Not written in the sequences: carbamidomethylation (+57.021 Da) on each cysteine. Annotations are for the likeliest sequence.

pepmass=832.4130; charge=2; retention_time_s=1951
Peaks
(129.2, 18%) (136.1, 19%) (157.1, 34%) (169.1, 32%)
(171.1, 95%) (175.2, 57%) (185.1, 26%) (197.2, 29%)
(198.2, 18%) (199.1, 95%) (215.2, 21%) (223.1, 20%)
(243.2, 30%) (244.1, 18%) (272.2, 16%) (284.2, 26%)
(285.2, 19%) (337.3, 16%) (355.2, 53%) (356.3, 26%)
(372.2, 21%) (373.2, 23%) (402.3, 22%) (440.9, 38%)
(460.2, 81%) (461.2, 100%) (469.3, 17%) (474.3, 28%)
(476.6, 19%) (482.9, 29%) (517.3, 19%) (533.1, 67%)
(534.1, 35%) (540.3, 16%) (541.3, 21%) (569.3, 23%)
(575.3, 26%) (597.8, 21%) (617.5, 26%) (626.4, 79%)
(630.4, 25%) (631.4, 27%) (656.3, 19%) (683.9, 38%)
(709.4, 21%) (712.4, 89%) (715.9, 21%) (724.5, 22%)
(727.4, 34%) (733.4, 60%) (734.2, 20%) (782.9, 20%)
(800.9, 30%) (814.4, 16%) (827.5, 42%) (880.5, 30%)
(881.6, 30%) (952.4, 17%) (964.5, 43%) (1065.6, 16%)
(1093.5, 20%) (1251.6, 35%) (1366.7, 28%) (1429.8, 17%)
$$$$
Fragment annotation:
* 175.2 = y1
* 474.3 = y3
* 575.3 = y4
* 712.4 = y5
* 827.5 = y6
* 964.5 = y7
* 482.9 = y7(2+)
* 1093.5 = y8
* 597.8 = y9(2+)
* 1251.6 = y10
* 626.4 = y10(2+)
* 1366.7 = y11
* 683.9 = y11(2+)
* 733.4 = y12(2+)
* 782.9 = y13(2+)
* 199.1 = b2
* 952.4 = b9
* 157.1 = y1-H2O
* 617.5 = y10-H2O(2+)
* 724.5 = y12-H2O(2+)
* 171.1 = a2
First choice: VVVDGTEHDHTWIR
Reliability: confident, 99%
PTMs: none
Calculated monoisotopic mass: 1662.8114 Da
Backbone bonds with an ion: 12 of 13
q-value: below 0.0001
Source protein: Uricase (MSMEI_1258, I7G578)
Residues: 110-123
Protein's organism: Mycolicibacterium smegmatis
Measured neutral mass: 1662.811 Da

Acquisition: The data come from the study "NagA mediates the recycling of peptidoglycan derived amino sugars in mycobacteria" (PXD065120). Species of origin: Mycolicibacterium smegmatis. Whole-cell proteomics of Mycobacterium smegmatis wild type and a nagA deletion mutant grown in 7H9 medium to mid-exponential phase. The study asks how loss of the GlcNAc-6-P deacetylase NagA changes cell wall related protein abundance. Sample conditions: material: whole cells; medium: Middlebrook 7H9; time: mid-exponential phase (OD600 0.8); genotype: wild type. The enzyme used for digestion was trypsin. The measurements were made on Orbitrap Fusion. Expect fragment mass errors of up to 0.5 m/z.